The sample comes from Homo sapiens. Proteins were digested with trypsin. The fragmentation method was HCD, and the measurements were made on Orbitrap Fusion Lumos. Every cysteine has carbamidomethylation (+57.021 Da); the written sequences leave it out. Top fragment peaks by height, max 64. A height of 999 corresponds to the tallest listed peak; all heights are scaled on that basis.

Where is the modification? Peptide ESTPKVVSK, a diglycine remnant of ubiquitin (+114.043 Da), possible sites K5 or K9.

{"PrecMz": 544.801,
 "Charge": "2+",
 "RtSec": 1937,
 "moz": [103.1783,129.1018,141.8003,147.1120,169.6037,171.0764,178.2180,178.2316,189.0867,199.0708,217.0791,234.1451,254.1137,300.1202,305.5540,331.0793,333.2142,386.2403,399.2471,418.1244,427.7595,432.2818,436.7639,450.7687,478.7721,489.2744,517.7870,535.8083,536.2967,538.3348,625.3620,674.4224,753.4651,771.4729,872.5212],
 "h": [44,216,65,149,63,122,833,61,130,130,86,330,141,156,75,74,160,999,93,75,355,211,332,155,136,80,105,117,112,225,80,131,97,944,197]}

The modification is located at K5, i.e. ESTPK(gg)VVSK. ion(s): y2 at 234.1451, y3 at 333.2142 and y4 at 432.2818 | fits: K5 | does not fit: K9.

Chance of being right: 99%
Fragment matches: 147.11 is y1 +K, 234.15 is y2 +S, 333.21 is y3 +V, 432.28 is y4 +V, 674.42 is y5 +K(gg), 771.47 is y6 +P, 386.24 is y6++, 872.52 is y7 +T, 436.76 is y7++, 217.08 is b2 +ES, 129.10 is y1-H2O, 753.47 is y6-H2O, 427.76 is y7-H2O++, 199.07 is b2-H2O, 300.12 is b3-H2O, 189.09 is a2, 538.33 is internal PK(gg)VV